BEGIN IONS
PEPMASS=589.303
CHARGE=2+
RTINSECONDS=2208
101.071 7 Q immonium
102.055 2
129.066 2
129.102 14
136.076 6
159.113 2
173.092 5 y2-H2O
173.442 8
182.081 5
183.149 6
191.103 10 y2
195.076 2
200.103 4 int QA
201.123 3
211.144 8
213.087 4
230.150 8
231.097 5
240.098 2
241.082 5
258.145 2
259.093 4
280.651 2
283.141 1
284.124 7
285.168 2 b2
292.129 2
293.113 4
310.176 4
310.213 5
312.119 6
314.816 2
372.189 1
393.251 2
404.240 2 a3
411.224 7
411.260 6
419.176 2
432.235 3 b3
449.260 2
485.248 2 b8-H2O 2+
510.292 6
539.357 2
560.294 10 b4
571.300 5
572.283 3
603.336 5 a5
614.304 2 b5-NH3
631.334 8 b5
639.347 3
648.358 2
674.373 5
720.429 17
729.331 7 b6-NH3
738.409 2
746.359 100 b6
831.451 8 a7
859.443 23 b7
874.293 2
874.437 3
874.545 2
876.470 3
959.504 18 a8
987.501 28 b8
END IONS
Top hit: RQFQADLQTA
Estimated confidence: confident
Alternative assignments: none close
Mods: none
Monoisotopic mass: 1176.5887 Da
Bond coverage: 7 of 9
Source protein: Cytospin-A (SPECC1L, Q69YQ0)
Protein positions: 747-756
Protein's organism: Homo sapiens
Observed mass: 1176.591 Da

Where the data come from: The specimen is from Homo sapiens. No protease step here; the peptides were measured undigested. For these measurements the instrument was Orbitrap Fusion.